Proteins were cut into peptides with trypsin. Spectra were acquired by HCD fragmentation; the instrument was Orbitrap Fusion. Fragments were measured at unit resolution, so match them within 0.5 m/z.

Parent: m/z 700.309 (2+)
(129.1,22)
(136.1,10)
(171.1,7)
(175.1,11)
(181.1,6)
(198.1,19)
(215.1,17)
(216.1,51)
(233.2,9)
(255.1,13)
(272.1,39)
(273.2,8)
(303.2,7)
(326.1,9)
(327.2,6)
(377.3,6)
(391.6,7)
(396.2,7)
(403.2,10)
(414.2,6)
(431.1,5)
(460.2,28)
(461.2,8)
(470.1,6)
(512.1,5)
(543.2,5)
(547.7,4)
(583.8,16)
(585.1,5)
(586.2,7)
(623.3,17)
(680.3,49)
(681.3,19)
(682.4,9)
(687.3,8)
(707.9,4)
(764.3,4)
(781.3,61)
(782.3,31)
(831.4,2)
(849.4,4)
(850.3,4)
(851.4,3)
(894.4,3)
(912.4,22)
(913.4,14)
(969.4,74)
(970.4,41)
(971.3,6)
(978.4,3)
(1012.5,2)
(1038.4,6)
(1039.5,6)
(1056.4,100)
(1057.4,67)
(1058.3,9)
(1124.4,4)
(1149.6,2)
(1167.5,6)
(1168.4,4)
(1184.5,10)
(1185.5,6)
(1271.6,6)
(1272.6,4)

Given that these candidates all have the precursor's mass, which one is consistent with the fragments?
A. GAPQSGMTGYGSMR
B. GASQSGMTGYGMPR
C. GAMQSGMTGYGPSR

Option B, GASQSGMTGYGMPR. Series b and y, matched ions: 3 for A, 16 for B and 5 for C.

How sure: 99%
Fragment ions: 1056.4 = y10; 969.4 = y9; 1057.4 = y10 M+1; 781.3 = y7; 216.1 = b3; 680.3 = y6; 970.4 = y9 M+1; 272.1 = y2; 782.3 = y7 M+1; 460.2 = y4; 912.4 = y8; 129.1 = b2; 681.3 = y6 M+1; 198.1 = b3-H2O; 623.3 = y5; 583.8 = y11-H2O++; 913.4 = y8 M+1; 255.1 = y2-NH3; 175.1 = y1; 136.1 = immonium Y; 1184.5 = y11; 403.2 = y3; 326.1 = b4-H2O; 461.2 = y4 M+1; 1167.5 = y11-NH3; 1271.6 = y12; 470.1 = b6-H2O; 414.2 = b5-NH3; 1039.5 = y10-NH3; 1185.5 = y11 M+1; 1038.4 = y10-H2O; 431.1 = b5; 764.3 = y7-NH3; 1168.4 = y11-NH3 M+1; 1272.6 = y12 M+1; 894.4 = y8-H2O